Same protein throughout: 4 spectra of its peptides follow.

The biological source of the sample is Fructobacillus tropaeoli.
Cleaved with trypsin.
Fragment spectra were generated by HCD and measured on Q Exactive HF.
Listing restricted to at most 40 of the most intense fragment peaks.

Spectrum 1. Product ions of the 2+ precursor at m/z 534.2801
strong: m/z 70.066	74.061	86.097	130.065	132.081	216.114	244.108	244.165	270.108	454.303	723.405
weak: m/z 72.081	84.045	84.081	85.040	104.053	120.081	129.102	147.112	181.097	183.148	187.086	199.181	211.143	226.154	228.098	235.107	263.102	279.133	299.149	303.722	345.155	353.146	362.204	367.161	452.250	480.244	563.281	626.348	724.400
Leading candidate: GWTPGDPIPK 0.99
Fragment assignments: {"imm. P": 70.066, "imm. T": 74.061, "imm. K-NH3": 84.081, "imm. L/I": 86.097, "y1-H2O": 129.102, "y1": 147.112, "int. PI-CO": 183.148, "int. PI": 211.143, "a2": 216.114, "y2-H2O": 226.154, "b2": 244.108, "y2": 244.165, "int. PGD": 270.108, "b3": 345.155, "y7++": 362.204, "int. PGDP": 367.161, "y4": 454.303, "int. PGDPI": 480.244, "y6": 626.348, "y7": 723.405}

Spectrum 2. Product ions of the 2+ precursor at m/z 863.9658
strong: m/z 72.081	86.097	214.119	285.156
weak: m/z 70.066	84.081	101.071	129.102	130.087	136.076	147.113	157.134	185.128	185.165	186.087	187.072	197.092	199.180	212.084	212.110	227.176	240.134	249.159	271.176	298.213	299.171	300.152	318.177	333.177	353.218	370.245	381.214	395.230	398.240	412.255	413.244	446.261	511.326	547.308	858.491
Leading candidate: VNALIDQDPTLTIGEK 0.99
Fragment assignments: {"imm. P": 70.066, "imm. V": 72.081, "imm. K-NH3": 84.081, "imm. L/I": 86.097, "imm. Q": 101.071, "y1-H2O": 129.102, "y1-NH3": 130.087, "y1": 147.113, "int. AL-CO": 157.134, "int. AL": 185.128, "int. NA": 186.087, "int. GE": 187.072, "b2-NH3": 197.092, "int. LI-CO": 199.180, "b2": 214.119, "int. LI": 227.176, "b3": 285.156, "int. ALI": 298.213, "int. NAL": 299.171, "y3": 333.177, "a4": 370.245, "b4-NH3": 381.214, "b4": 398.240, "int. NALI": 412.255, "y4": 446.261, "b5": 511.326, "y5": 547.308, "y8": 858.491}

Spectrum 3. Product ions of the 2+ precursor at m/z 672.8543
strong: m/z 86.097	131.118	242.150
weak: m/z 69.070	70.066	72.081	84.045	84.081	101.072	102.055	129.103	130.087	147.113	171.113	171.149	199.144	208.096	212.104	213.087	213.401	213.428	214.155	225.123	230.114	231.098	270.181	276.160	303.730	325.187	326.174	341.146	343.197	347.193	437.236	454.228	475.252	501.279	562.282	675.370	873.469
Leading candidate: IQTEPTLSQAEK 0.99
Fragment assignments: {"imm. P": 70.066, "imm. E-H2O": 84.045, "imm. K-NH3": 84.081, "imm. L/I": 86.097, "imm. Q": 101.072, "imm. E": 102.055, "y1-H2O": 129.103, "y1-NH3": 130.087, "y1": 147.113, "int. QT-H2O": 212.104, "int. TE-H2O": 213.087, "a2": 214.155, "b2-NH3": 225.123, "int. QT": 230.114, "int. TE": 231.098, "b2": 242.150, "b3-H2O": 325.187, "b3-NH3": 326.174, "b3": 343.197, "y3": 347.193, "y8++": 437.236, "b4-H2O": 454.228, "y4": 475.252, "y5": 562.282, "y6": 675.370, "y8": 873.469}

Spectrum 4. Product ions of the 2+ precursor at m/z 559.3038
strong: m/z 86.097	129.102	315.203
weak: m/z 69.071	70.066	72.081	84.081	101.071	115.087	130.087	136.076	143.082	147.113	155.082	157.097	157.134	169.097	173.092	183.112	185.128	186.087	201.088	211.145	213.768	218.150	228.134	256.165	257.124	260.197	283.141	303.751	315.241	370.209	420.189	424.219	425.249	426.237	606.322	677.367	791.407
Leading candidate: AAIANAYQPAK 0.99
Fragment assignments: {"imm. P": 70.066, "imm. K-NH3": 84.081, "imm. L/I": 86.097, "imm. Q": 101.071, "a2": 115.087, "y1-H2O": 129.102, "y1-NH3": 130.087, "imm. Y": 136.076, "b2": 143.082, "y1": 147.113, "int. AI-CO": 157.134, "int. PA": 169.097, "int. AI": 185.128, "int. AN": 186.087, "y2": 218.150, "b3": 256.165, "int. ANA": 257.124, "y3": 315.203, "int. AIAN": 370.209, "int. ANAY": 420.189, "b5-NH3": 424.219, "y4-H2O": 425.249, "y4-NH3": 426.237, "y5": 606.322, "y6": 677.367, "y7": 791.407}

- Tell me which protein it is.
  DUF1542 domain-containing protein (FTRO_0010680, A0A3F3GW66).

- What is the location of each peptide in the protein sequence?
  VNALIDQDPTLTIGEK (88-103), GWTPGDPIPK (229-238), AAIANAYQPAK (393-403), IQTEPTLSQAEK (671-682).

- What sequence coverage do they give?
  That is 49 of 1015 residues, so 5%.